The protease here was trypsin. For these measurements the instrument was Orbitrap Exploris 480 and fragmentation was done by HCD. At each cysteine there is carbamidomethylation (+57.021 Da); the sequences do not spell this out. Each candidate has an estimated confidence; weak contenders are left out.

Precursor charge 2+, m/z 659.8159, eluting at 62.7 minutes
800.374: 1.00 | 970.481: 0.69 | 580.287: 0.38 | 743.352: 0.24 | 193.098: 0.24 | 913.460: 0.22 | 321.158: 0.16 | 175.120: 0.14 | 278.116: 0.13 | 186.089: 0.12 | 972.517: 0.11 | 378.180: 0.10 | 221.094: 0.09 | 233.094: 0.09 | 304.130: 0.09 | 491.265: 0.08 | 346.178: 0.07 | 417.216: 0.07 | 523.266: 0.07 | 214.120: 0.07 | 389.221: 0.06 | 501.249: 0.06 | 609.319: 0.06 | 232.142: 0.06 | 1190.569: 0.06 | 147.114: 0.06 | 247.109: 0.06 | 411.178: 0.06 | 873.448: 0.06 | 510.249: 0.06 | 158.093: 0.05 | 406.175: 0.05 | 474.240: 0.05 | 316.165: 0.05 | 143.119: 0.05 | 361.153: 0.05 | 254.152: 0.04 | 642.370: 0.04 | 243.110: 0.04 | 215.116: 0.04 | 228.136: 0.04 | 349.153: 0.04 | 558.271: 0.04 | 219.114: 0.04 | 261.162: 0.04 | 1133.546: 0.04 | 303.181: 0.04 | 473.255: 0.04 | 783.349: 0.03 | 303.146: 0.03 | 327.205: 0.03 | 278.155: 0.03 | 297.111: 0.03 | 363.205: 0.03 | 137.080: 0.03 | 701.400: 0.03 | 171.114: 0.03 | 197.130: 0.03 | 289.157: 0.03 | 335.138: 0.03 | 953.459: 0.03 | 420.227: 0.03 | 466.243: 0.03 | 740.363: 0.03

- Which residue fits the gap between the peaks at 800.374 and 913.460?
  The observed gap, 113.086, agrees with the residue mass of leucine or isoleucine (L/I), 113.084.

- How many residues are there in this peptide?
  The peptide has 14 residues.

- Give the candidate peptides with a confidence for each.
  GAGYGLGYGGYAGR
Confidence in the match: almost certain, 99%
Next best: none

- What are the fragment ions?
    175.120 y1
  232.142 y2
  303.181 y3
  466.243 y4
  523.266 y5
  580.287 y6
  743.352 y7
  800.374 y8
  913.460 y9
  970.481 y10
  1133.546 y11
  1190.569 y12
  186.089 b3
  349.153 b4
  406.175 b5
  215.116 y2-NH3
  783.349 y8-NH3
  953.459 y10-NH3
  501.249 b6-H2O
  558.271 b7-H2O
  158.093 a3
  321.158 a4
  378.180 a5
  143.119 int GL-CO
  171.114 int GL
  193.098 int GY-CO
  221.094 int GY
  228.136 int GLG
  278.116 int GYG
  335.138 int GYGG

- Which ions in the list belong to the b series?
  b3, b4 and b5.

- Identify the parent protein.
  Chorion class B (BmCho-123, A0A0K2S3R4), residues 137 to 150; number of other genes with the same peptide: 3.

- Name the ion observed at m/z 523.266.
  m/z 523.266 = y5; the last 5 residues (GYAGR), charge 1+.

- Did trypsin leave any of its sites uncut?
  None present.